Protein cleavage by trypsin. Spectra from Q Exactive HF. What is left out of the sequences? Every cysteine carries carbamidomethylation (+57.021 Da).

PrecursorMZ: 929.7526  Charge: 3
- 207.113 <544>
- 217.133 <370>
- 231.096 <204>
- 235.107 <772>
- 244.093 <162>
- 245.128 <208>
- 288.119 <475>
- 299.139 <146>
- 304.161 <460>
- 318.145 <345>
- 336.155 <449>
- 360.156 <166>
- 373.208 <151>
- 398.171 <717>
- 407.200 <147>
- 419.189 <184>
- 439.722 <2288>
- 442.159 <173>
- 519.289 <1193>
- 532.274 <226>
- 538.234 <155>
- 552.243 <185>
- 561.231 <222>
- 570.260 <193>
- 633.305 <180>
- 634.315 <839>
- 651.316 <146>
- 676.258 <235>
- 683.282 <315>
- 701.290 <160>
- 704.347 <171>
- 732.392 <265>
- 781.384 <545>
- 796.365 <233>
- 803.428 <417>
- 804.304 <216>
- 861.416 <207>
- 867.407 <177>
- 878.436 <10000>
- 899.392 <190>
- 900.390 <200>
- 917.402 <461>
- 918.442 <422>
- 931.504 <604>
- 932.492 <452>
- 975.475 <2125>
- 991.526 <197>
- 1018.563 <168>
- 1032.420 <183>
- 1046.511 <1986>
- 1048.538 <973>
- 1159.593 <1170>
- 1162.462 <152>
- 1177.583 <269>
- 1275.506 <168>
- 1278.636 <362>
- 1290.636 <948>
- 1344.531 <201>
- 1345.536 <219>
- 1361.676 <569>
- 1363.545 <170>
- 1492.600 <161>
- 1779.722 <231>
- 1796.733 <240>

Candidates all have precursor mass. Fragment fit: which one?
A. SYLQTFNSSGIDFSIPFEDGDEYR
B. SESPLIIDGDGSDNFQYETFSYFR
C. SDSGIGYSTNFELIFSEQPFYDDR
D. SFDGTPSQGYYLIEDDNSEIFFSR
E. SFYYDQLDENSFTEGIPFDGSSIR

Option: E; peptide: SFYYDQLDENSFTEGIPFDGSSIR. The b and y ion matches total 0 for A, 0 for B, 0 for C, 1 for D and 17 for E.

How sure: very high, 99%
Peak assignments: 519.289 y5, 634.315 y6, 781.384 y7, 878.436 y8, 439.722 y8++, 991.526 y9, 1048.538 y10, 1177.583 y11, 1278.636 y12, 235.107 b2, 398.171 b3, 561.231 b4, 676.258 b5, 917.402 b7, 1032.420 b8, 1275.506 b10, 1796.733 b15, 861.416 y8-NH3, 704.347 y13-H2O++, 899.392 b7-H2O, 1344.531 b11-H2O, 1492.600 b12-NH3, 207.113 a2, 217.133 PF-CO internal, 231.096 TE internal, 244.093 DQ internal, 245.128 PF internal, 288.119 TEG internal, 318.145 SFT-H2O internal, 336.155 SFT internal, 360.156 PFD internal, 442.159 YYD internal, 900.390 b7-H2O iso1, 1345.536 b11-H2O iso1